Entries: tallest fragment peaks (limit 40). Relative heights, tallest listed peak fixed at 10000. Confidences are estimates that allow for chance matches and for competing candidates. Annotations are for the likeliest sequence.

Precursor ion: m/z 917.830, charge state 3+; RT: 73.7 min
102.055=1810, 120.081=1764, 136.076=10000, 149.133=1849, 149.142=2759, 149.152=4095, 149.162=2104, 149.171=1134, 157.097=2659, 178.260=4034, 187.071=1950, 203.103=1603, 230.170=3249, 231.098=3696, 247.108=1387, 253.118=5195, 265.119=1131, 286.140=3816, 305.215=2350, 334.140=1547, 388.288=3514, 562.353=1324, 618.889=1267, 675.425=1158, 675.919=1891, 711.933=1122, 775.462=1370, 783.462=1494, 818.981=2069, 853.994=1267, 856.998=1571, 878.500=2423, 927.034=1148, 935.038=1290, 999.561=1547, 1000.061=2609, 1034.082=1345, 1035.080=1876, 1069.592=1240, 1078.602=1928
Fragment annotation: 136.08 [imm Y], 253.12 [y2], 286.14 [b3], 157.10 [b2], 1000.06 [b13^2+ isotope], 878.50 [b11^2+], 305.22 [whole tag], 1078.60 [b15^2+], 1035.08 [b14^2+], 102.06 [imm E], 120.08 [imm F], 334.14 [int(GEF)], 999.56 [b13^2+], 935.04 [b12^2+], 1069.59 [b15-H2O^2+]
Putative IDs:
  VGEFSGANK[+304.2071]EK[+304.2071]LEASITEYA, strong, 90%
Calculated mass: 2750.4624 Da; Intensity explained: 46%; Bond coverage: 8 of 19; Protein match: Thioredoxin (Txn, P10639); Species: Mus musculus; Neutral mass: 2750.468 Da; Residues whose order the peaks leave open: V1-G2, F4-K11, I16-E18, Y19-A20

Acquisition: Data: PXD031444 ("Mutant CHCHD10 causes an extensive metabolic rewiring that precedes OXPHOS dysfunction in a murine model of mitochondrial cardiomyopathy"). Sample from Mus musculus. Heart tissue was minced, homogenized and lysed in 9 M urea, 50 mM Tris pH 8 with phosphatase and protease inhibitors. LC-MS/MS was run on an Orbitrap Fusion Lumos. Sample conditions: material: heart. Proteolytic enzyme: trypsin. MS2 spectra: HCD, acquired on Orbitrap Fusion Lumos.